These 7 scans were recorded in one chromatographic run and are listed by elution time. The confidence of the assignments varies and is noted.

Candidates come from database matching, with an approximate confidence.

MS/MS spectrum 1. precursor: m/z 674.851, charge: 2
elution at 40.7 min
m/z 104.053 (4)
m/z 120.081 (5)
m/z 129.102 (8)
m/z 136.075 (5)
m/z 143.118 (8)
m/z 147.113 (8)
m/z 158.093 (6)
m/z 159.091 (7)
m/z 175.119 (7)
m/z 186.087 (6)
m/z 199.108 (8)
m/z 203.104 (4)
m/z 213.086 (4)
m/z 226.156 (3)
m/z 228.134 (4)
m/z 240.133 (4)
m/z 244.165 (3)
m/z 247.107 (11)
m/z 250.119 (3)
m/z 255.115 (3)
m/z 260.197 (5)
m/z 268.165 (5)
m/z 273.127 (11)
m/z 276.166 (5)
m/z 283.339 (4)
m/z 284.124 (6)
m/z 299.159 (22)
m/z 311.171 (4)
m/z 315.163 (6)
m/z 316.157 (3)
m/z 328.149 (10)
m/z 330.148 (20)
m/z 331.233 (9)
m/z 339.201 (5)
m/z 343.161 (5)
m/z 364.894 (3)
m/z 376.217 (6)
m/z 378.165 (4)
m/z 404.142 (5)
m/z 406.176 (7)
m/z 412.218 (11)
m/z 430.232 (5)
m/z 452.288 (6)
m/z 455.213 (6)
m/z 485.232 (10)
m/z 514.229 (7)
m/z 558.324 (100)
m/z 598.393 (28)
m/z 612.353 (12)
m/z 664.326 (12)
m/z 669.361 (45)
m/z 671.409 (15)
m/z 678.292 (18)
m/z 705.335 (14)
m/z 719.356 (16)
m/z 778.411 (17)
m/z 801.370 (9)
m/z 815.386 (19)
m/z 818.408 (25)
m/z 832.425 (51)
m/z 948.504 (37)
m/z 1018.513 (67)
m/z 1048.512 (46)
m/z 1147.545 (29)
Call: (fo)-IMGANYIPGEKK
Match probability: 90%
Next best: none
Formula: C60H97N15O18S
Backbone bonds with an ion: 5 of 11
Source protein: Elongation factor Tu, chloroplastic (CHLRE_12g516200v5, A8JHX9)
Species: Chlamydomonas reinhardtii
Fragment ions:
m/z 104.053 (4) [immonium M]
m/z 120.081 (5) [?]
m/z 129.102 (8) [y1-H2O]
m/z 136.075 (5) [immonium Y]
m/z 143.118 (8) [?]
m/z 147.113 (8) [y1]
m/z 158.093 (6) [?]
m/z 159.091 (7) [?]
m/z 175.119 (7) [?]
m/z 186.087 (6) [?]
m/z 199.108 (8) [?]
m/z 203.104 (4) [?]
m/z 213.086 (4) [?]
m/z 226.156 (3) [?]
m/z 228.134 (4) [?]
m/z 240.133 (4) [?]
m/z 244.165 (3) [?]
m/z 247.107 (11) [?]
m/z 250.119 (3) [?]
m/z 255.115 (3) [b2-H2O]
m/z 260.197 (5) [?]
m/z 268.165 (5) [internal-IPG]
m/z 273.127 (11) [b2]
m/z 276.166 (5) [?]
m/z 283.339 (4) [?]
m/z 284.124 (6) [internal-PGE]
m/z 299.159 (22) [?]
m/z 311.171 (4) [?]
m/z 315.163 (6) [?]
m/z 316.157 (3) [?]
m/z 328.149 (10) [?]
m/z 330.148 (20) [b3]
m/z 331.233 (9) [?]
m/z 339.201 (5) [?]
m/z 343.161 (5) [?]
m/z 364.894 (3) [?]
m/z 376.217 (6) [?]
m/z 378.165 (4) [?]
m/z 404.142 (5) [?]
m/z 406.176 (7) [?]
m/z 412.218 (11) [internal-PGEK]
m/z 430.232 (5) [?]
m/z 452.288 (6) [?]
m/z 455.213 (6) [?]
m/z 485.232 (10) [?]
m/z 514.229 (7) [?]
m/z 558.324 (100) [y5]
m/z 598.393 (28) [?]
m/z 612.353 (12) [?]
m/z 664.326 (12) [?]
m/z 669.361 (45) [?]
m/z 671.409 (15) [y6]
m/z 678.292 (18) [b6]
m/z 705.335 (14) [?]
m/z 719.356 (16) [?]
m/z 778.411 (17) [?]
m/z 801.370 (9) [?]
m/z 815.386 (19) [?]
m/z 818.408 (25) [?]
m/z 832.425 (51) [?]
m/z 948.504 (37) [?]
m/z 1018.513 (67) [?]
m/z 1048.512 (46) [?]
m/z 1147.545 (29) [?]

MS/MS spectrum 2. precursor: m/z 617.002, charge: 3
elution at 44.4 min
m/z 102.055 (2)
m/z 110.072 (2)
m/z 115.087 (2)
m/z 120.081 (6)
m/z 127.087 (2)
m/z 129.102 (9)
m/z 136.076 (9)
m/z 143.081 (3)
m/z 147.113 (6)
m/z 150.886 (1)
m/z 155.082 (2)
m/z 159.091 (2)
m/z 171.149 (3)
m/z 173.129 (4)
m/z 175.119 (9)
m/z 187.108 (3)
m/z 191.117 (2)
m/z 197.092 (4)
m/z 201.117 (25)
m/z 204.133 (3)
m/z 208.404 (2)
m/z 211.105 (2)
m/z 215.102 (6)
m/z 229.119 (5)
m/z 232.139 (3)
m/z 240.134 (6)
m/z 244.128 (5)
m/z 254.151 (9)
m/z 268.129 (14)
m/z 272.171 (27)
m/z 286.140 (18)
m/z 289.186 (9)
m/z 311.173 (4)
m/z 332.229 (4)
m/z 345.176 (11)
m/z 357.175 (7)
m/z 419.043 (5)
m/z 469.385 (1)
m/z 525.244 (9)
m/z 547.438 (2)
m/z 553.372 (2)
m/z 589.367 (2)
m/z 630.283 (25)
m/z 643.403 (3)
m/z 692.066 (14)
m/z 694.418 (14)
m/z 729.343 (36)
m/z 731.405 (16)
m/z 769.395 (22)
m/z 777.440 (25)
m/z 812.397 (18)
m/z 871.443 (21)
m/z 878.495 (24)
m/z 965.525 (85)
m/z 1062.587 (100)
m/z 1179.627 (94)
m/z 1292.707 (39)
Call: (fo)-VSAASLLDVSTTTDKKGK
Match probability: 85%
Next best: none
Formula: C78H137N21O30
Backbone bonds with an ion: 11 of 17
Source protein: Oxygen-evolving enhancer protein 2, chloroplastic (PSBP, P11471)
Species: Chlamydomonas reinhardtii
Fragment ions:
m/z 102.055 (2) [?]
m/z 110.072 (2) [?]
m/z 115.087 (2) [internal-AA-CO]
m/z 120.081 (6) [?]
m/z 127.087 (2) [?]
m/z 129.102 (9) [y1-H2O]
m/z 136.076 (9) [?]
m/z 143.081 (3) [internal-AA]
m/z 147.113 (6) [y1]
m/z 150.886 (1) [?]
m/z 155.082 (2) [?]
m/z 159.091 (2) [?]
m/z 171.149 (3) [?]
m/z 173.129 (4) [?]
m/z 175.119 (9) [?]
m/z 187.108 (3) [a2]
m/z 191.117 (2) [?]
m/z 197.092 (4) [b2-H2O]
m/z 201.117 (25) [?]
m/z 204.133 (3) [y2]
m/z 208.404 (2) [?]
m/z 211.105 (2) [?]
m/z 215.102 (6) [b2]
m/z 229.119 (5) [internal-LD]
m/z 232.139 (3) [?]
m/z 240.134 (6) [?]
m/z 244.128 (5) [internal-DK]
m/z 254.151 (9) [?]
m/z 268.129 (14) [b3-H2O]
m/z 272.171 (27) [?]
m/z 286.140 (18) [b3]
m/z 289.186 (9) [?]
m/z 311.173 (4) [?]
m/z 332.229 (4) [y3]
m/z 345.176 (11) [internal-TDK]
m/z 357.175 (7) [b4]
m/z 419.043 (5) [?]
m/z 469.385 (1) [?]
m/z 525.244 (9) [?]
m/z 547.438 (2) [?]
m/z 553.372 (2) [?]
m/z 589.367 (2) [?]
m/z 630.283 (25) [?]
m/z 643.403 (3) [?]
m/z 692.066 (14) [?]
m/z 694.418 (14) [?]
m/z 729.343 (36) [?]
m/z 731.405 (16) [?]
m/z 769.395 (22) [?]
m/z 777.440 (25) [y7]
m/z 812.397 (18) [?]
m/z 871.443 (21) [?]
m/z 878.495 (24) [y8]
m/z 965.525 (85) [y9]
m/z 1062.587 (100) [?]
m/z 1179.627 (94) [y11]
m/z 1292.707 (39) [y12]

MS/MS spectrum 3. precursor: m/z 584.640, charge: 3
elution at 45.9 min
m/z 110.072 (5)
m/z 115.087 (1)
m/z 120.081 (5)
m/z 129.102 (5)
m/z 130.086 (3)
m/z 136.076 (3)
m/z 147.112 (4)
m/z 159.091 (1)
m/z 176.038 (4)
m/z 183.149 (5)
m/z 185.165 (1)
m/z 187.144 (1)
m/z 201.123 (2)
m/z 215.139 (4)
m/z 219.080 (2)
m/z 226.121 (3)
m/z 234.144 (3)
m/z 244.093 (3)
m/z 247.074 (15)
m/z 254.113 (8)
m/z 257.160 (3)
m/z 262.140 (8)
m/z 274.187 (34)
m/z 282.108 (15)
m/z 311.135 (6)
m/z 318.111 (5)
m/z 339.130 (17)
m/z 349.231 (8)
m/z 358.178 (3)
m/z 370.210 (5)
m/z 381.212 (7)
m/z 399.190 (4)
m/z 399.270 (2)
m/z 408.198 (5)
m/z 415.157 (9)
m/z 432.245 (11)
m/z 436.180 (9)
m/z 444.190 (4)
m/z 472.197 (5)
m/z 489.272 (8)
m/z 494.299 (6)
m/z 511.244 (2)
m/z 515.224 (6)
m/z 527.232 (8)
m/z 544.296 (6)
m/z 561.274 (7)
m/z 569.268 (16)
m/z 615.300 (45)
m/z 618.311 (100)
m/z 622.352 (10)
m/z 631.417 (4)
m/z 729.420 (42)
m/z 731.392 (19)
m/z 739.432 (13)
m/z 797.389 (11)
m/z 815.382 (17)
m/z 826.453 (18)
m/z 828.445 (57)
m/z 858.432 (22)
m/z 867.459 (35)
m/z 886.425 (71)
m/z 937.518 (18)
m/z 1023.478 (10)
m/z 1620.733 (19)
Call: (fo)-RDDVTVTAHNLLDVR
Match probability: 30%
Next best: none
Fragment ions:
m/z 110.072 (5) [immonium H]
m/z 115.087 (1) [?]
m/z 120.081 (5) [?]
m/z 129.102 (5) [?]
m/z 130.086 (3) [?]
m/z 136.076 (3) [?]
m/z 147.112 (4) [?]
m/z 159.091 (1) [?]
m/z 176.038 (4) [?]
m/z 183.149 (5) [?]
m/z 185.165 (1) [?]
m/z 187.144 (1) [?]
m/z 201.123 (2) [?]
m/z 215.139 (4) [?]
m/z 219.080 (2) [?]
m/z 226.121 (3) [?]
m/z 234.144 (3) [?]
m/z 244.093 (3) [?]
m/z 247.074 (15) [?]
m/z 254.113 (8) [?]
m/z 257.160 (3) [y2-NH3]
m/z 262.140 (8) [?]
m/z 274.187 (34) [y2]
m/z 282.108 (15) [?]
m/z 311.135 (6) [?]
m/z 318.111 (5) [?]
m/z 339.130 (17) [?]
m/z 349.231 (8) [?]
m/z 358.178 (3) [?]
m/z 370.210 (5) [?]
m/z 381.212 (7) [?]
m/z 399.190 (4) [b7-H2O^2+]
m/z 399.270 (2) [?]
m/z 408.198 (5) [b7^2+]
m/z 415.157 (9) [b3]
m/z 432.245 (11) [?]
m/z 436.180 (9) [?]
m/z 444.190 (4) [?]
m/z 472.197 (5) [?]
m/z 489.272 (8) [?]
m/z 494.299 (6) [?]
m/z 511.244 (2) [?]
m/z 515.224 (6) [?]
m/z 527.232 (8) [?]
m/z 544.296 (6) [?]
m/z 561.274 (7) [?]
m/z 569.268 (16) [b10^2+]
m/z 615.300 (45) [?]
m/z 618.311 (100) [?]
m/z 622.352 (10) [?]
m/z 631.417 (4) [?]
m/z 729.420 (42) [y6]
m/z 731.392 (19) [?]
m/z 739.432 (13) [?]
m/z 797.389 (11) [?]
m/z 815.382 (17) [b7]
m/z 826.453 (18) [?]
m/z 828.445 (57) [?]
m/z 858.432 (22) [a8]
m/z 867.459 (35) [?]
m/z 886.425 (71) [b8]
m/z 937.518 (18) [y8]
m/z 1023.478 (10) [b9]
m/z 1620.733 (19) [?]

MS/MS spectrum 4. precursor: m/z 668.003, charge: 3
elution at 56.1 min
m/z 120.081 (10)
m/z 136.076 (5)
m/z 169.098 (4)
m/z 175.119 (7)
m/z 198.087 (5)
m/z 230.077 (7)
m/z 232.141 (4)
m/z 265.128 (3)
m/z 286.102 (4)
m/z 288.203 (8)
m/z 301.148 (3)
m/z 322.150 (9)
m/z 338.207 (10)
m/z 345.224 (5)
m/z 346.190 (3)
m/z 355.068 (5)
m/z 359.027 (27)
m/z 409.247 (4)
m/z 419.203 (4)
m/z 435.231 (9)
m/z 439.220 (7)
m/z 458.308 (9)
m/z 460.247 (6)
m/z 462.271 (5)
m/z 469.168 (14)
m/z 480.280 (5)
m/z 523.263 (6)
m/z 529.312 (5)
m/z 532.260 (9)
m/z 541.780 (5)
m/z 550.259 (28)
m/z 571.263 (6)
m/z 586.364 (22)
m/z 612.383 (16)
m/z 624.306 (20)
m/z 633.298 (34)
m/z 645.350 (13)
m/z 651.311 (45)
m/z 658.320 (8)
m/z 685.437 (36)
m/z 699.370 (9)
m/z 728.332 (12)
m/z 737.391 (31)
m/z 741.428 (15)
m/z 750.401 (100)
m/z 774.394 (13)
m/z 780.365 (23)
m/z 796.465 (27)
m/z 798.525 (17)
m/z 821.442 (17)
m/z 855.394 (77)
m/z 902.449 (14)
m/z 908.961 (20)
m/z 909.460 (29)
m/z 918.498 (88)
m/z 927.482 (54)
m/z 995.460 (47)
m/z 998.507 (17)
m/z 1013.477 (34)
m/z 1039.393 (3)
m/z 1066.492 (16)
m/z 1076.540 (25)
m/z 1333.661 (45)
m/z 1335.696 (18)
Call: (fo)-HVGIDTFGASAPAPTLYEK
Match probability: 85%
Next best: none
Formula: C91H136N22O29
Backbone bonds with an ion: 11 of 18
Source protein: transketolase (CHLRE_02g080200v5, A8IAN1)
Species: Chlamydomonas reinhardtii
Fragment ions:
m/z 120.081 (10) [immonium F]
m/z 136.076 (5) [immonium Y]
m/z 169.098 (4) [internal-AP]
m/z 175.119 (7) [?]
m/z 198.087 (5) [?]
m/z 230.077 (7) [?]
m/z 232.141 (4) [?]
m/z 265.128 (3) [b2]
m/z 286.102 (4) [?]
m/z 288.203 (8) [?]
m/z 301.148 (3) [?]
m/z 322.150 (9) [b3]
m/z 338.207 (10) [?]
m/z 345.224 (5) [?]
m/z 346.190 (3) [?]
m/z 355.068 (5) [?]
m/z 359.027 (27) [?]
m/z 409.247 (4) [?]
m/z 419.203 (4) [b8-H2O^2+]
m/z 435.231 (9) [b4]
m/z 439.220 (7) [y3]
m/z 458.308 (9) [?]
m/z 460.247 (6) [?]
m/z 462.271 (5) [?]
m/z 469.168 (14) [?]
m/z 480.280 (5) [internal-PAPTL]
m/z 523.263 (6) [?]
m/z 529.312 (5) [?]
m/z 532.260 (9) [b5-H2O]
m/z 541.780 (5) [?]
m/z 550.259 (28) [b5]
m/z 571.263 (6) [?]
m/z 586.364 (22) [?]
m/z 612.383 (16) [?]
m/z 624.306 (20) [?]
m/z 633.298 (34) [b6-H2O]
m/z 645.350 (13) [?]
m/z 651.311 (45) [b6]
m/z 658.320 (8) [?]
m/z 685.437 (36) [?]
m/z 699.370 (9) [?]
m/z 728.332 (12) [?]
m/z 737.391 (31) [?]
m/z 741.428 (15) [?]
m/z 750.401 (100) [y6]
m/z 774.394 (13) [?]
m/z 780.365 (23) [b7-H2O]
m/z 796.465 (27) [?]
m/z 798.525 (17) [?]
m/z 821.442 (17) [y7]
m/z 855.394 (77) [b8]
m/z 902.449 (14) [?]
m/z 908.961 (20) [?]
m/z 909.460 (29) [?]
m/z 918.498 (88) [y8]
m/z 927.482 (54) [?]
m/z 995.460 (47) [b10-H2O]
m/z 998.507 (17) [?]
m/z 1013.477 (34) [b10]
m/z 1039.393 (3) [?]
m/z 1066.492 (16) [b11-H2O]
m/z 1076.540 (25) [?]
m/z 1333.661 (45) [y13-H2O]
m/z 1335.696 (18) [?]

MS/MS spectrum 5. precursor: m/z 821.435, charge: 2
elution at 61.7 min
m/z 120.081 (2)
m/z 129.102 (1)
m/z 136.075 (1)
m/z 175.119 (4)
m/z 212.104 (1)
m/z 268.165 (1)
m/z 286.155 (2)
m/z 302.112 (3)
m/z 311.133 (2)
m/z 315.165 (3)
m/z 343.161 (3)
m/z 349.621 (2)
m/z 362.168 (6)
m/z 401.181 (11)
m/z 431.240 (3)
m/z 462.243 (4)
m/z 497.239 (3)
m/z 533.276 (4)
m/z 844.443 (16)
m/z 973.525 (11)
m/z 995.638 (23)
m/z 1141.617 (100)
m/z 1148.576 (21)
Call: VWDVPAGQC(cam)LQVLR as its M+1 isotope
Match probability: 90%
Next best: none
Formula: C73H117N21O20S
Backbone bonds with an ion: 5 of 13
Source protein: Small-subunit processome Utp21 domain-containing protein (CHLRE_10g466250v5, A0A2K3DCA0)
Species: Chlamydomonas reinhardtii
Fragment ions:
m/z 120.081 (2) [?]
m/z 129.102 (1) [?]
m/z 136.075 (1) [?]
m/z 175.119 (4) [y1]
m/z 212.104 (1) [?]
m/z 268.165 (1) [internal-VPA]
m/z 286.155 (2) [b2]
m/z 302.112 (3) [internal-WD]
m/z 311.133 (2) [?]
m/z 315.165 (3) [?]
m/z 343.161 (3) [?]
m/z 349.621 (2) [?]
m/z 362.168 (6) [?]
m/z 401.181 (11) [b3]
m/z 431.240 (3) [?]
m/z 462.243 (4) [?]
m/z 497.239 (3) [?]
m/z 533.276 (4) [?]
m/z 844.443 (16) [?]
m/z 973.525 (11) [y8]
m/z 995.638 (23) [?]
m/z 1141.617 (100) [y10]
m/z 1148.576 (21) [?]

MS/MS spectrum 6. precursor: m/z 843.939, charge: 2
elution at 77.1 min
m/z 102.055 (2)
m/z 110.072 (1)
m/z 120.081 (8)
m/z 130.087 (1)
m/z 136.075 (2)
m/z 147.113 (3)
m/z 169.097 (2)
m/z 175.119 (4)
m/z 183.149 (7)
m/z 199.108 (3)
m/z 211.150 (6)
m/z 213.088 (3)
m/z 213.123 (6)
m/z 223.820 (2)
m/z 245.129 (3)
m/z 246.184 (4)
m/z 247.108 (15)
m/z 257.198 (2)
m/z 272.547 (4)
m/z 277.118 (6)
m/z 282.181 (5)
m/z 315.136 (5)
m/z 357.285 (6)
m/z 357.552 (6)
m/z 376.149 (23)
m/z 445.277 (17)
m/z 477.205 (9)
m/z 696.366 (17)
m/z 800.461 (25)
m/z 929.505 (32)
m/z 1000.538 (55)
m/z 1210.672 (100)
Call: (fo)-AFETPLAEANAVAQVK
Match probability: 85%
Next best: none
Formula: C75H119N19O25
Backbone bonds with an ion: 9 of 15
Source protein: 60S ribosomal protein L13 (CHLRE_14g630100v5, A8IUV7)
Species: Chlamydomonas reinhardtii
Fragment ions:
m/z 102.055 (2) [immonium E]
m/z 110.072 (1) [?]
m/z 120.081 (8) [immonium F]
m/z 130.087 (1) [y1-NH3]
m/z 136.075 (2) [?]
m/z 147.113 (3) [y1]
m/z 169.097 (2) [?]
m/z 175.119 (4) [?]
m/z 183.149 (7) [?]
m/z 199.108 (3) [internal-TP]
m/z 211.150 (6) [?]
m/z 213.088 (3) [?]
m/z 213.123 (6) [?]
m/z 223.820 (2) [?]
m/z 245.129 (3) [?]
m/z 246.184 (4) [y2]
m/z 247.108 (15) [b2]
m/z 257.198 (2) [?]
m/z 272.547 (4) [?]
m/z 277.118 (6) [internal-FE]
m/z 282.181 (5) [internal-PLA]
m/z 315.136 (5) [?]
m/z 357.285 (6) [?]
m/z 357.552 (6) [?]
m/z 376.149 (23) [b3]
m/z 445.277 (17) [y4]
m/z 477.205 (9) [b4]
m/z 696.366 (17) [?]
m/z 800.461 (25) [y8]
m/z 929.505 (32) [y9]
m/z 1000.538 (55) [y10]
m/z 1210.672 (100) [y12]

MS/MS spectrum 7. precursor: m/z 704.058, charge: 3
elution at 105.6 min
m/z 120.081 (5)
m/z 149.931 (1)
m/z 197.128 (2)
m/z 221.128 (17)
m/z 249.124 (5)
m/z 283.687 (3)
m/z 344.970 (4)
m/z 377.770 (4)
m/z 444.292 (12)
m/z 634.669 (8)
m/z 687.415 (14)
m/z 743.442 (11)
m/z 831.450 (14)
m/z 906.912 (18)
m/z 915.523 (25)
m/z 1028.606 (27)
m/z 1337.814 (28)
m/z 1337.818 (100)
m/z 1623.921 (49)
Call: TFFETFPVLLLDKDGIVR
Match probability: 90%
Next best: none
Formula: C101H156N22O27
Backbone bonds with an ion: 6 of 17
Source protein: Photosystem II CP47 reaction center protein (psbB, P37255)
Species: Chlamydomonas reinhardtii
Fragment ions:
m/z 120.081 (5) [immonium F]
m/z 149.931 (1) [?]
m/z 197.128 (2) [?]
m/z 221.128 (17) [a2]
m/z 249.124 (5) [b2]
m/z 283.687 (3) [?]
m/z 344.970 (4) [?]
m/z 377.770 (4) [?]
m/z 444.292 (12) [y4]
m/z 634.669 (8) [?]
m/z 687.415 (14) [y6]
m/z 743.442 (11) [?]
m/z 831.450 (14) [?]
m/z 906.912 (18) [?]
m/z 915.523 (25) [y8]
m/z 1028.606 (27) [y9]
m/z 1337.814 (28) [y12]
m/z 1337.818 (100) [?]
m/z 1623.921 (49) [?]

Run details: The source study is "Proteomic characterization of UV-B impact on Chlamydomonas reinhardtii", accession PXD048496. Species sampled: Chlamydomonas reinhardtii. The study examines how UV-B exposure changes the proteome of the green alga Chlamydomonas reinhardtii, with attention to photoprotection and light-harvesting complex proteins. Cells were exposed to UV-B or kept under a UV-B-blocking filter, both under dim white light, for 16 h, in three biological replicates each. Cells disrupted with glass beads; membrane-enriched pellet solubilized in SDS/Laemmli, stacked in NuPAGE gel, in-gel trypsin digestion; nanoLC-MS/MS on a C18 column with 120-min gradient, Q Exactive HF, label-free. Conditions of this sample: material: cells, membrane-enriched pellet; treatment: UV-B; time: 16 h; medium: High Salt Medium. Proteolysis was carried out with trypsin. The instrument was Q Exactive HF.